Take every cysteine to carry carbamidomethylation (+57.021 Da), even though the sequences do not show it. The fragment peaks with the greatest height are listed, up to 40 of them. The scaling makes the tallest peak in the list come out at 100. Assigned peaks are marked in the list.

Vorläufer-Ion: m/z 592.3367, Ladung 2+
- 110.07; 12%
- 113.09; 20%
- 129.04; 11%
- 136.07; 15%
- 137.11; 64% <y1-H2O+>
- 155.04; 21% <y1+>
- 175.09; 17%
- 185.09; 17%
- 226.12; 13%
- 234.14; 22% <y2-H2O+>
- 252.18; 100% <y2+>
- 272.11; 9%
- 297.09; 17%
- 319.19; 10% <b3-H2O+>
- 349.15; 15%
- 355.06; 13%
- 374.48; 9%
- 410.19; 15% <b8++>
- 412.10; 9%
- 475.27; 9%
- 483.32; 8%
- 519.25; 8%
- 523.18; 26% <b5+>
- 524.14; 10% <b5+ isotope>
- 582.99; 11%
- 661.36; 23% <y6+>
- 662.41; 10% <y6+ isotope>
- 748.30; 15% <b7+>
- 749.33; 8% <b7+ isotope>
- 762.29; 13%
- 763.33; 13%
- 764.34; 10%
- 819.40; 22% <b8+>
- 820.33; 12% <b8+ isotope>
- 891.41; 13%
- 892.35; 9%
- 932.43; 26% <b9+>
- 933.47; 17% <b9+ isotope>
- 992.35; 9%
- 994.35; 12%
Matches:
* K(+8)AEADPQAIPK(+8) - very strong
Mods: a heavy SILAC label on K1 and a heavy SILAC label on K11; Formula: C39[13C]12H86N10[15N]4O17; Monoisotopic mass: 1182.6579 Da; Error: +0.8 ppm; Share of listed intensity explained: 58%; Protein: Methyl-CpG-binding protein 2 (MECP2, P51608); Location: 256-266; Measured neutral mass: 1182.659 Da

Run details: The sample comes from Homo sapiens. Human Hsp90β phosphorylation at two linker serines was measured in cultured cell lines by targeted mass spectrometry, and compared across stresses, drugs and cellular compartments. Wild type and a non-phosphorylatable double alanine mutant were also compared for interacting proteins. Mass spectrometer: Orbitrap Fusion. MS2 resolution: low (0.5 m/z tolerance).